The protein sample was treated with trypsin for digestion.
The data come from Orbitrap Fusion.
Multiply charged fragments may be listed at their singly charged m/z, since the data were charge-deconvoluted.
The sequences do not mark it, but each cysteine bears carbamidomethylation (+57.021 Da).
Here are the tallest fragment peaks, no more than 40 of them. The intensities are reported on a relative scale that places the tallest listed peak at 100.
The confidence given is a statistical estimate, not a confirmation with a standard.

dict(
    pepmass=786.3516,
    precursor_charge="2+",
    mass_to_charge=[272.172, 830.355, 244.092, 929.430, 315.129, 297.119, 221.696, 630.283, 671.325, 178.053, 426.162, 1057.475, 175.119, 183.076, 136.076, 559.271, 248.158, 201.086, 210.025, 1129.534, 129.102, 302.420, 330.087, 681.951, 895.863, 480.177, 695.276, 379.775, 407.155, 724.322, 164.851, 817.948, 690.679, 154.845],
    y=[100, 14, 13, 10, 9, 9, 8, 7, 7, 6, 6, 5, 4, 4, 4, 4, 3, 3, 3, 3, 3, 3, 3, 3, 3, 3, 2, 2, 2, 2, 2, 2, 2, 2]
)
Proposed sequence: EANEAQVAEGADDPR
Assignment confidence: 99%
Also possible: nothing close
Theoretical neutral mass: 1570.6859 Da
Precursor error: +1.7 ppm
Cleavages seen: 8 of 14
Stretches of unproven order: E1-A2, E4-A5, A8-E9, G10-D13
Peak labels: 272.17 is y2, 830.36 is y8, 244.09 is int(NE), 929.43 is y9, 315.13 is b3, 297.12 is b3-H2O, 630.28 is y6, 426.16 is b4-H2O, 1057.48 is y10, 175.12 is y1, 183.08 is b2-H2O, 201.09 is b2, 724.32 is b7-H2O